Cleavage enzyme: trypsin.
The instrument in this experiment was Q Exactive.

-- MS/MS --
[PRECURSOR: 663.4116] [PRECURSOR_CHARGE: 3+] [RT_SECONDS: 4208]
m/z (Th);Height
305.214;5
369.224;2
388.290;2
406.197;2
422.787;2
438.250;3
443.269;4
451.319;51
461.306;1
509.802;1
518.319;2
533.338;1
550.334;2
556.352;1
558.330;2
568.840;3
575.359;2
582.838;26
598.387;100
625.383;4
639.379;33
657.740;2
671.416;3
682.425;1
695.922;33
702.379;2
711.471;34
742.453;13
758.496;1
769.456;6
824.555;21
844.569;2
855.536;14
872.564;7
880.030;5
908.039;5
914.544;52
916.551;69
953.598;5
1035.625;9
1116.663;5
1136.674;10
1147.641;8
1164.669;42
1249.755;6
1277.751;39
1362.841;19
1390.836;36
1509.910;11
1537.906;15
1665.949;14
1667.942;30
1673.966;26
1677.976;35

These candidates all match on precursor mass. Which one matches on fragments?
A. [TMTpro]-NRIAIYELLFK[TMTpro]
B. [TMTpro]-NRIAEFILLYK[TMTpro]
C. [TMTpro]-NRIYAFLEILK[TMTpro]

Result: A, [TMTpro]-NRIAIYELLFK[TMTpro]. b and y ions with a match: 18 for A, 4 for B and 4 for C.

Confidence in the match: 99%
Annotation:
- y1, 451.319
- y2, 598.387
- y3, 711.471
- y4, 824.555
- y5, 953.598
- y6, 1116.663
- b2, 575.359
- b5, 872.564
- b6, 1035.625
- b6^2, 518.319
- b7, 1164.669
- b7^2, 582.838
- b8, 1277.751
- b8^2, 639.379
- b9, 1390.836
- b9^2, 695.922
- b10, 1537.906
- b10^2, 769.456
- b2-NH3, 558.330
- b3-NH3, 671.416
- b4-NH3, 742.453
- b5-NH3, 855.536
- b6-NH3^2, 509.802
- b7-NH3, 1147.641
- a5, 844.569
- a7, 1136.674
- a8, 1249.755
- a9, 1362.841
- a10, 1509.910
- precursor-NH3^3, 657.740
- internal-IYE, 406.197
- whole tag, 305.214